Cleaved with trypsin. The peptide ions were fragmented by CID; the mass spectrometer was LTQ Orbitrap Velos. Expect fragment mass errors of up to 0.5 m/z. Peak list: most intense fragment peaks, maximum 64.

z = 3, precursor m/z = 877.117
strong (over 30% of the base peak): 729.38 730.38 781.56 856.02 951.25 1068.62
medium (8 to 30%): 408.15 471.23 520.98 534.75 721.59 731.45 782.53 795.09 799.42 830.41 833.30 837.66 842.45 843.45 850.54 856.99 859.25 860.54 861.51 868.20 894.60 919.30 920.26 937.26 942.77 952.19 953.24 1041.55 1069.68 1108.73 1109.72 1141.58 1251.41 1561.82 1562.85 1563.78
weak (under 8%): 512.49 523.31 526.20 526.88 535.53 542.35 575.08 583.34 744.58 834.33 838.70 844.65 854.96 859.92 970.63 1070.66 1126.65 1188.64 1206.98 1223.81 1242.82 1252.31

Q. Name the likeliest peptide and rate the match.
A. KGIDTTKNPIPFEM[Oxidation]AQIPGPEMAK
Estimated confidence: high
Not ruled out: n/a

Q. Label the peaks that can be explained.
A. {"951.25": "b17++", "729.38": "y7", "781.56": "y14++", "1068.62": "b10", "730.38": "y7 13C", "1069.68": "b10 13C", "1561.82": "y14", "1108.73": "y20++", "1562.85": "y14 13C", "1251.41": "y23++", "842.45": "y8", "534.75": "b10++", "830.41": "b15++ or a8", "894.60": "b16++", "795.09": "b14++", "721.59": "b13++", "1041.55": "y10", "583.34": "b11++", "1206.98": "b22++", "1188.64": "y11", "970.63": "y9", "744.58": "b7"}

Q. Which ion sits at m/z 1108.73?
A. The peak at m/z 1108.73 belongs to y20++, i.e. the last 20 residues (TTKNPIPFEMAQIPGPEMAK), charge 2+.